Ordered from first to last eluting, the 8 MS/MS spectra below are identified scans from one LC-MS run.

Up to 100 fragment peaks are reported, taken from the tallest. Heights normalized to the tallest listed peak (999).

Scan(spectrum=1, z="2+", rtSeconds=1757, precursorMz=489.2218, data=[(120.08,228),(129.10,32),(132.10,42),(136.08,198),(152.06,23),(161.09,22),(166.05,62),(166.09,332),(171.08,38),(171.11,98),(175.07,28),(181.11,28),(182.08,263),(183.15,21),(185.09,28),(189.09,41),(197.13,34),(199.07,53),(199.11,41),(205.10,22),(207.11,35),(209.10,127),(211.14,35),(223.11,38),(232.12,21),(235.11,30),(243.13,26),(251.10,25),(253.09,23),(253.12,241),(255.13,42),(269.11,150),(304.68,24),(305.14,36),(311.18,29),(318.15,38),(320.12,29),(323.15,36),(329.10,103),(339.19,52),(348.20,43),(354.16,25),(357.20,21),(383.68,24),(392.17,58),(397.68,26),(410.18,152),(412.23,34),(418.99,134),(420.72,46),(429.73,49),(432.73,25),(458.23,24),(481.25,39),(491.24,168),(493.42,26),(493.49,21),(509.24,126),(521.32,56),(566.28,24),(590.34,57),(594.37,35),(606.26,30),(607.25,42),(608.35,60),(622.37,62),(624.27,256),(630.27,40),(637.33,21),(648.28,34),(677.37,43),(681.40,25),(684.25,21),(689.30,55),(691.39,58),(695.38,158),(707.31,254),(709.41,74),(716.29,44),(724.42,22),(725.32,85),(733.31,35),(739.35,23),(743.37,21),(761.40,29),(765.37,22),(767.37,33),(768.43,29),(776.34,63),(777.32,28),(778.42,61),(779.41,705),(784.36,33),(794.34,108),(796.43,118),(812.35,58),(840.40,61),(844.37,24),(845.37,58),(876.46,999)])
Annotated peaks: {"y1": 166.09, "y2": 253.12, "y3": 354.16, "b2": 209.10, "b3": 323.15, "b4": 410.18, "b5": 509.24, "b5^2": 255.13, "b6": 624.27, "b7": 725.32, "b8": 812.35, "y2-H2O": 235.11, "b3-H2O": 305.14, "b4-H2O": 392.17, "b5-H2O": 491.24, "b6-H2O": 606.26, "b6-NH3": 607.25, "b7-H2O": 707.31, "b8-H2O": 794.34, "b8-H2O^2": 397.68, "a2": 181.11, "a5": 481.25}
Sequence: HANSVDTSF [very high, 99%]
Mods: none | Intensity explained: 29% | Cleavages seen: 7 of 8
Probable co-eluting peptide: TPGRPLSSY (2+), giving y1 182.08, b2 199.11, y2 269.11, b4 412.23, y5 566.28, b6 622.37, y7 779.41, b8 796.43, y8 876.46

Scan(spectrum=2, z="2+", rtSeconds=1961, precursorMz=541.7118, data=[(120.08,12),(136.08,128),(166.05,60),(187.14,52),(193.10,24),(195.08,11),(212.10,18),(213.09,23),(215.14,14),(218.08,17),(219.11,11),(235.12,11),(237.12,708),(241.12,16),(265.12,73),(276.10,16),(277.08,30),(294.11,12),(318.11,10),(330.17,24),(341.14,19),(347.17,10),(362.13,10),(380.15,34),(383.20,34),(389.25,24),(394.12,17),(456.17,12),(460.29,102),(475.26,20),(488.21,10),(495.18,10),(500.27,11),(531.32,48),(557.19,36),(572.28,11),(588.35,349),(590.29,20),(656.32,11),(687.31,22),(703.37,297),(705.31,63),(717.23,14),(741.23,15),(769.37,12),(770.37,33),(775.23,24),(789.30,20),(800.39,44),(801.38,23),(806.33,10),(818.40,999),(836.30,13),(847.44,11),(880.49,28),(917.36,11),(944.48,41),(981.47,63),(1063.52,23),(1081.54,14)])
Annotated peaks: {"y1": 166.05, "y2": 294.11, "b4": 488.21, "b7": 789.30, "b8": 917.36, "y2-H2O": 276.10, "y2-NH3": 277.08, "F immonium": 120.08}
Sequence: FPNEDGEQM[Oxidation] [high, 90%]
Mods: oxidation on M9 | Intensity explained: 4% | Cleavages seen: 3 of 8
Probable co-eluting peptide: TYDDGAATRL (2+), giving b2 265.12, y3 389.25, y4 460.29, y5 531.32, y6 588.35, y7 703.37, y8 818.40, y9 981.47

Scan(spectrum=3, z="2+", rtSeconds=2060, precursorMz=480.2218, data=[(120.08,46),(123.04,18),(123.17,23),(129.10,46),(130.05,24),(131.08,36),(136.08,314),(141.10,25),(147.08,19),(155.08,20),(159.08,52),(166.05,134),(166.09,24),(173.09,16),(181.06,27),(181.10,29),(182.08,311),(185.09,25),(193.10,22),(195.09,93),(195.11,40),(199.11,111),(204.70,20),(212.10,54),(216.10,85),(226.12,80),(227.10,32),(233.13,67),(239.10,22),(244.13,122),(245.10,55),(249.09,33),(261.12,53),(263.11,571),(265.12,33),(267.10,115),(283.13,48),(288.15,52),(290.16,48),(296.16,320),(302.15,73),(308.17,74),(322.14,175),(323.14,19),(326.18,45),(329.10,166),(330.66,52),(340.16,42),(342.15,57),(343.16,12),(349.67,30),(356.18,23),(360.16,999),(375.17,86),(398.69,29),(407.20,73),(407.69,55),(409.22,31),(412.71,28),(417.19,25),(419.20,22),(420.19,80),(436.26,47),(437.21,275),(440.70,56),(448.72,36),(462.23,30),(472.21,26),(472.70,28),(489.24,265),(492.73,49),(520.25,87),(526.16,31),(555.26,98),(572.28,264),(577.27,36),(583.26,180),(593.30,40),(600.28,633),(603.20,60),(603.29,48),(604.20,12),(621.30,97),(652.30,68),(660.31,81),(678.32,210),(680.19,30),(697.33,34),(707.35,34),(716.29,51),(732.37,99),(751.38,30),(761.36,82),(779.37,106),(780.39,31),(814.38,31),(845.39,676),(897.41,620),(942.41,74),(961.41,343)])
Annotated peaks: {"y1": 166.05, "y2": 263.11, "y3": 360.16, "b2": 261.12, "b4": 375.17, "b6": 600.28, "b7": 697.33, "y2-CH4SO": 199.11, "y2-H2O": 245.10, "y3-CH4SO": 296.16, "y3-H2O": 342.15, "y8-CH4SO": 732.37, "b6-NH3": 583.26, "a2": 233.13, "a6": 572.28, "internal PGG": 212.10, "internal GGPQ": 340.16, "internal PGGPQ": 437.21, "Y immonium": 136.08}
Sequence: YPGGPQPPM[Oxidation] [very high, 99%]
Mods: oxidation on M9 | Intensity explained: 42% | Cleavages seen: 5 of 8
Probable co-eluting peptide: HGIDPTGTY (2+), giving y1 182.08, b2 195.09, b3 308.17, b6 621.30, b7 678.32, b8 779.37

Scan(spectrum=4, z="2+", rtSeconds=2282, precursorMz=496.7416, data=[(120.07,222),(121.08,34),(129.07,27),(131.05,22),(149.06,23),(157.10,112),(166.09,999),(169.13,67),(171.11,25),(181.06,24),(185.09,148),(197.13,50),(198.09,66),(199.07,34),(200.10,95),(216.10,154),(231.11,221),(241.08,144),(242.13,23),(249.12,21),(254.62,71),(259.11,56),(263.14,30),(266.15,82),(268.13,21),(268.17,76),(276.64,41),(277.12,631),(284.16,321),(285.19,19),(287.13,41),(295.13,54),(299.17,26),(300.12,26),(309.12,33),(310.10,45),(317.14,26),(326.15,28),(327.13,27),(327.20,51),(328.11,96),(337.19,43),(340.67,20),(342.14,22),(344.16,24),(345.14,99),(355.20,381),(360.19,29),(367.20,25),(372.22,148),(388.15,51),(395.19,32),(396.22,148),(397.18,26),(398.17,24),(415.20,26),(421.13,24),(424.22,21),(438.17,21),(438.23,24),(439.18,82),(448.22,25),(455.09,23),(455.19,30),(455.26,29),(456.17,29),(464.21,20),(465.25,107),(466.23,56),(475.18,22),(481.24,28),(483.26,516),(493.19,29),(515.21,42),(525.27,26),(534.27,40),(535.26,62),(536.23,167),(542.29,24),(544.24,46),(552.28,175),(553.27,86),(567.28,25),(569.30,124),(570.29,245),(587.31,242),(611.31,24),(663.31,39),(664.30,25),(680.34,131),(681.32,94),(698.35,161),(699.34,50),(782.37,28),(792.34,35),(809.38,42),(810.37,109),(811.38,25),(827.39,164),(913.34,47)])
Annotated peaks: {"y1": 166.09, "y2": 295.13, "b2": 185.09, "b3": 284.16, "b4": 355.20, "b5": 483.26, "b6": 570.29, "b7": 698.35, "b8": 827.39, "y2-H2O": 277.12, "y4-NH3": 493.19, "b3-H2O": 266.15, "b4-H2O": 337.19, "b5-H2O": 465.25, "b5-NH3": 466.23, "b6-H2O": 552.28, "b7-H2O": 680.34, "b7-NH3": 681.32, "b8-H2O": 809.38, "b8-NH3": 810.37, "a2": 157.10, "a4": 327.20, "a5": 455.26, "a6": 542.29, "internal PV-CO": 169.13, "internal VA": 171.11, "internal PV": 197.13, "internal QS-H2O": 198.09, "internal AQ": 200.10, "internal QS": 216.10, "internal PVA": 268.17, "internal AQS": 287.13, "internal VAQ": 299.17, "internal QSQ-H2O": 326.15, "internal SQE-H2O": 327.13, "internal QSQ": 344.16, "internal SQE": 345.14, "internal PVAQ": 396.22, "internal AQSQ": 415.20, "internal PVAQSQ": 611.31}
Sequence: SPVAQSQEF [very high, 98%]
Mods: none | Intensity explained: 65% | Cleavages seen: 7 of 8

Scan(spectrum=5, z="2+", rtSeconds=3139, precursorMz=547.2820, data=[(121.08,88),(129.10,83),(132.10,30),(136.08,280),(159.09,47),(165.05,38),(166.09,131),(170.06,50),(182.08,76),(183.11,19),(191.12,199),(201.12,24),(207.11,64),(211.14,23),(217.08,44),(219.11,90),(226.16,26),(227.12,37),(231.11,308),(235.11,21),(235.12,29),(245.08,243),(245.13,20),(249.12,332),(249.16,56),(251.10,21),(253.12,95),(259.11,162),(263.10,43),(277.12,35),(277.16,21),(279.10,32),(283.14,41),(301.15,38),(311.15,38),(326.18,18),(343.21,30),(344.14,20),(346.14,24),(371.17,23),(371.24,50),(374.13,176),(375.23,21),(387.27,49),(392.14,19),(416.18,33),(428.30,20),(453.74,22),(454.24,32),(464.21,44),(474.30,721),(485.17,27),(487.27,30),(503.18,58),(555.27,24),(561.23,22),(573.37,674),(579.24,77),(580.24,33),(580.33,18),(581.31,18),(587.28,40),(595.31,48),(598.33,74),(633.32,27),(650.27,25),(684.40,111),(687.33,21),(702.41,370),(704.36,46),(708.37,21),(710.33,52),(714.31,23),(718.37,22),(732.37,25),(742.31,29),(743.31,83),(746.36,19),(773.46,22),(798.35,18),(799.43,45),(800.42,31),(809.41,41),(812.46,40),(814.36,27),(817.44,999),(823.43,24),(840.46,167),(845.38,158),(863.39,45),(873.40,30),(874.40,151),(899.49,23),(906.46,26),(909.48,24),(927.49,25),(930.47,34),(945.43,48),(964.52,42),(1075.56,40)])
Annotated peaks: {"y3": 387.27, "y4": 474.30, "y5": 573.37, "y6": 702.41, "y7": 817.44, "y8": 964.52, "b2": 277.12, "b3": 392.14, "b7": 863.39, "y6-H2O": 684.40, "y7-H2O": 799.43, "y7-NH3": 800.42, "b2-H2O": 259.11, "b3-H2O": 374.13, "b4-H2O": 503.18, "b7-H2O": 845.38, "a2": 249.12, "internal DE-CO": 217.08, "internal FD-CO": 235.11, "internal DE": 245.08, "internal FD": 263.10, "internal VSR": 343.21, "internal DEV": 344.14}
Sequence: EFDEVSRIV [very high, 99%]
Mods: none | Intensity explained: 54% | Cleavages seen: 7 of 8

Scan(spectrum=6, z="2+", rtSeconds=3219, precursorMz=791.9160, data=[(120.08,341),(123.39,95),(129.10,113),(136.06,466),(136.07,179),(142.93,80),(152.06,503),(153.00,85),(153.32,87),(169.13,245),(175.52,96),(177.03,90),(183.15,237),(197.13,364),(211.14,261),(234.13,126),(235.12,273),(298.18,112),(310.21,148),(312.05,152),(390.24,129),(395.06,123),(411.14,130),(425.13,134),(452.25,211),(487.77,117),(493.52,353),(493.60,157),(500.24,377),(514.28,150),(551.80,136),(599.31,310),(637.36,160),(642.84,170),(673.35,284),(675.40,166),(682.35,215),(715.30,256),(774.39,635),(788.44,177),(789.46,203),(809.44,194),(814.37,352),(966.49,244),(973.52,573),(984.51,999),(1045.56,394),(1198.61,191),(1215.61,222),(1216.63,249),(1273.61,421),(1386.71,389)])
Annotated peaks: {"y7": 774.39, "y9": 984.51, "y12": 1273.61, "y13": 1386.71, "b2": 197.13, "b3": 310.21, "b6": 599.31, "b8": 809.44, "y9-H2O": 966.49, "a2": 169.13, "internal PLS": 298.18, "internal PLSSD": 500.24, "F immonium": 120.08}
Sequence: VPLSSDPLPTHTTAF [high, 90%]
Mods: none | Intensity explained: 37% | Cleavages seen: 4 of 14

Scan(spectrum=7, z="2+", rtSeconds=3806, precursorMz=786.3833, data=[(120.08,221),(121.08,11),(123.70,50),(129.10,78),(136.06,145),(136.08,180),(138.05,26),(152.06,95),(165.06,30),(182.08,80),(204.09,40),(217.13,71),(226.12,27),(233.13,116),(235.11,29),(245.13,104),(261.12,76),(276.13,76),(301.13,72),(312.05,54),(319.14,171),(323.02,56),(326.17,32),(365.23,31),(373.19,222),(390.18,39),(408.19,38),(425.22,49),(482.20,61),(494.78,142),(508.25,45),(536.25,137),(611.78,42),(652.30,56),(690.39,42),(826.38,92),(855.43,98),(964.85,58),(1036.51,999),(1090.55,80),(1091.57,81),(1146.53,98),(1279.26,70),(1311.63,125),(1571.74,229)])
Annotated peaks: {"y1": 182.08, "y2": 319.14, "y3": 482.20, "y5": 652.30, "y7": 826.38, "y9": 1036.51, "y11": 1311.63, "b2": 261.12, "b3": 408.19, "b4": 536.25, "b10": 1090.55, "y2-H2O": 301.13, "b3-H2O": 390.18, "a2": 233.13, "precursor": 1571.74, "internal PF-CO": 217.13, "internal QP": 226.12, "internal PF": 245.13, "internal FQ": 276.13, "internal PFQ": 373.19, "F immonium": 120.08, "Y immonium": 136.08, "F immonium 13C": 121.08}
Sequence: YPFQPLSSGLYHY [very high, 99%]
Mods: none | Intensity explained: 70% | Cleavages seen: 8 of 12

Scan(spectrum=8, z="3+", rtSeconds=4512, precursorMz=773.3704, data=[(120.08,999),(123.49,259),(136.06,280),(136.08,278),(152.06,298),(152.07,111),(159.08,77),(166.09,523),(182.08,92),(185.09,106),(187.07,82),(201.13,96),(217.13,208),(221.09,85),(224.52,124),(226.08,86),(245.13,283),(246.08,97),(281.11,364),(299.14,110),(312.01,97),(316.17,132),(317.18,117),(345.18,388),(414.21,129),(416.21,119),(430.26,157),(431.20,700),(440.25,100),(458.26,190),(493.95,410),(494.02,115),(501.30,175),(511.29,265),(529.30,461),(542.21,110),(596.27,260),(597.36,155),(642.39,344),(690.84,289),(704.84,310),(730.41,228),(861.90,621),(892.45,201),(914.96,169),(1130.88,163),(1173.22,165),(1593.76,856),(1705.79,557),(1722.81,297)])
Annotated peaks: {"y1": 166.09, "y2": 281.11, "y5": 596.27, "b2": 185.09, "b4": 299.14, "b14^2": 704.84, "b16": 1593.76, "b17": 1722.81, "b17^2": 861.90, "b17-NH3": 1705.79, "internal AD-CO": 159.08, "internal AD": 187.07, "internal PF-CO": 217.13, "internal PF": 245.13, "internal PFA": 316.17, "internal PFAD": 431.20, "F immonium": 120.08, "Y immonium": 136.08}
Sequence: SPGGAGSDTLVRYFANEPFADF [high, 90%]
Mods: none | Intensity explained: 53% | Cleavages seen: 7 of 21

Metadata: Organism(s): Homo sapiens. The study identifies influenza B virus peptides presented by HLA-B*07:02, -B*08:01 and -B*35:01, using C1R B-lymphoblastoid cells transfected with each allele, infected with influenza B or left uninfected, and profiling HLA class I immunopeptidomes. This deposit holds the uninfected C1R.B*07:02 and C1R.B*35:01 samples, each split into 9 peptide fraction pools. The sample: strain: C1R.B*35:01; material: B-lymphoblastoid cells; genotype: transfected with HLA-B*35:01; treatment: uninfected; extract: HLA class I peptides immunopurified with W6/32 antibody; fraction: pool 1. The samples were not digested with a protease. Measured on Q Exactive.